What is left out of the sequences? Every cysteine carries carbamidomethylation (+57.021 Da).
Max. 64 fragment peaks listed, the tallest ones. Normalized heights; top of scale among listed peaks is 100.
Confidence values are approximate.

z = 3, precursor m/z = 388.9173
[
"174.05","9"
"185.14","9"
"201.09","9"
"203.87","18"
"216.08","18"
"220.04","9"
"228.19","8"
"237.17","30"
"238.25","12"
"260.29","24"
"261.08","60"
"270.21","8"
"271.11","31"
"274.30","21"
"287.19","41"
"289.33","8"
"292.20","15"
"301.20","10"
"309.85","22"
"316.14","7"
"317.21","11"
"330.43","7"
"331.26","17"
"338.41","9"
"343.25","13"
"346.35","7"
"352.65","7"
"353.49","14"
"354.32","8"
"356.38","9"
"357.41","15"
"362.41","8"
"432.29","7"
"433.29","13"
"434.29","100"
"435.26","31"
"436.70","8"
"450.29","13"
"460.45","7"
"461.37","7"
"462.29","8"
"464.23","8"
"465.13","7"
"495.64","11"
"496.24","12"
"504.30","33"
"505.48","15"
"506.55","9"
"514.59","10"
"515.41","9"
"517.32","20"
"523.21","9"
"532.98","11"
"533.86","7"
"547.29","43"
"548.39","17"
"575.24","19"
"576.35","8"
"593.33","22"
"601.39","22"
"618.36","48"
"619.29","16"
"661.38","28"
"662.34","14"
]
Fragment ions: b4+ (434.29) | y5+ (618.36) | y9++ or b5+ (547.29) | y4+ (504.30) | b4+ iso1 (435.26) | b6+ (661.38) | y5++ or y8+++ (309.85) | b5++ (274.30) | b6++ (331.26) | y5+ iso1 (619.29) | y2+ (292.20) | y4+ iso1 (505.48) | b6+ iso1 (662.34) | b3-H2O+ (317.21) | y8++ (464.23)
Putative IDs:
* AR[+10.0083]PVINIVHK[+8.0142], highly likely
Modifications: a heavy SILAC label on R2 and a heavy SILAC label on K10
Formula: C40[13C]12H91N11[15N]6O12
Theoretical neutral mass: 1163.7258 Da
Mass error: +3.7 ppm
Share of listed intensity explained: 39%
Bond coverage: 5 of 9
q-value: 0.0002
Precursor neutral mass: 1163.730 Da

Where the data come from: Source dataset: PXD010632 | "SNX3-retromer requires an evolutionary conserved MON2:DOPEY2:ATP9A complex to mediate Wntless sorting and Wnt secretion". Biological source: Homo sapiens. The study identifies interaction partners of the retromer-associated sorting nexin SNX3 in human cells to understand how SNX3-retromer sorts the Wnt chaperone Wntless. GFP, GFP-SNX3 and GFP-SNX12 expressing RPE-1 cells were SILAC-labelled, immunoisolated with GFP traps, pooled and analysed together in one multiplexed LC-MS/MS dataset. Conditions of this sample: strain: RPE-1; material: cell lysate; extract: GFP nanotrap immunoprecipitation; silac channels: GFP (light), GFP-SNX3 (medium), GFP-SNX12 (heavy). Cleaved with trypsin. Which instrument and fragmentation? LTQ Orbitrap Velos and CID. Fragments were measured at unit resolution, so match them within 0.5 m/z.